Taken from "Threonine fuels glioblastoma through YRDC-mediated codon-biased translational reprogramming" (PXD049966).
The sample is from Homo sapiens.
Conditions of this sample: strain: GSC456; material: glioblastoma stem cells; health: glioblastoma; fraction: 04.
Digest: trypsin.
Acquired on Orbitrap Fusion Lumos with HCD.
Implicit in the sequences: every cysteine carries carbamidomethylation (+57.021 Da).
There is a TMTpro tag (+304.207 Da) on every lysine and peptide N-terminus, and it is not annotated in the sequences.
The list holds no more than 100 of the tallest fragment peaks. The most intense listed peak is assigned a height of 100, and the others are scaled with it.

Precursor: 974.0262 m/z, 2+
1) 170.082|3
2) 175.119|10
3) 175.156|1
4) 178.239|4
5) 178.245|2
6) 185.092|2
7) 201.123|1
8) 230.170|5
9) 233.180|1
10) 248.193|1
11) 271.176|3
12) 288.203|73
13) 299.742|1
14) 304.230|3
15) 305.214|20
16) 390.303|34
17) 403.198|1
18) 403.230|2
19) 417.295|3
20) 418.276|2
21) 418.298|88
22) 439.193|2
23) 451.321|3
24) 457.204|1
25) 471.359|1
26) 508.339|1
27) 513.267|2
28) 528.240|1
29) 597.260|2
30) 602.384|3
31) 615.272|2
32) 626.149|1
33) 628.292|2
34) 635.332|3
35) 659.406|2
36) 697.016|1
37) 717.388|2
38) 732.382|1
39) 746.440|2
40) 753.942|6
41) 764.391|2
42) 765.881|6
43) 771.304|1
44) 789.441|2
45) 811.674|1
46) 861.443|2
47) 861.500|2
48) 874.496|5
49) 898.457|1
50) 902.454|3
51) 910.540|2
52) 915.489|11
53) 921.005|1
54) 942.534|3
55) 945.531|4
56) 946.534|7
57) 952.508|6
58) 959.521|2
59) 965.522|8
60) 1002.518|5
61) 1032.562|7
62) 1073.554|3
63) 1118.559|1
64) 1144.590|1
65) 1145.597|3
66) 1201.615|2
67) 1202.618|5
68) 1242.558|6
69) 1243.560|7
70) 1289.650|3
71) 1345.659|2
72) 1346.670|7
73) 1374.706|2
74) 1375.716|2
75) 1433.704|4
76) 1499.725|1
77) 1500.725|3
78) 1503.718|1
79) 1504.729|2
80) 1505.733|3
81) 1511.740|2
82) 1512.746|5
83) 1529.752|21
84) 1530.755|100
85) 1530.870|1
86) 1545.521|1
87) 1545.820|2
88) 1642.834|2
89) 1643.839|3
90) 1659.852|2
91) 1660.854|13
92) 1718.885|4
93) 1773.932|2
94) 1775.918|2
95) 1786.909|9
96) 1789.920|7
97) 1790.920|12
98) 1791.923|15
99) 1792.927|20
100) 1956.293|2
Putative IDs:
#1 LPSGSGAASPTGSAVDIR 0.99
Formula: C76[13C]7H140N22[15N]2O29
Precursor mass error: -0.8 ppm
Share of listed intensity explained: 49%
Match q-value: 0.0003
Source protein: Neuroblast differentiation-associated protein AHNAK (AHNAK, Q09666)
Residues: 208-225
Organism: Homo sapiens
Neutral mass: 1946.038 Da
Fragment matches:
175.119 y1
288.203 y2
403.230 y3
717.388 y7
915.489 y9
1002.518 y10
1073.554 y11
1144.590 y12
1201.615 y13
1345.659 y15
1529.752 y17
418.298 b1
602.384 b3
659.406 b4
746.440 b5
874.496 b7
945.531 b8
1032.562 b9
1374.706 b13
1659.852 b16
271.176 y2-17
898.457 y9-17
1511.740 y17-18
1512.746 y17-17
390.303 a1
965.522 p-17^2
185.092 int PS
457.204 int PSGSGA
513.267 int PTGSAV
305.214 whole tag
1375.716 b13 isotope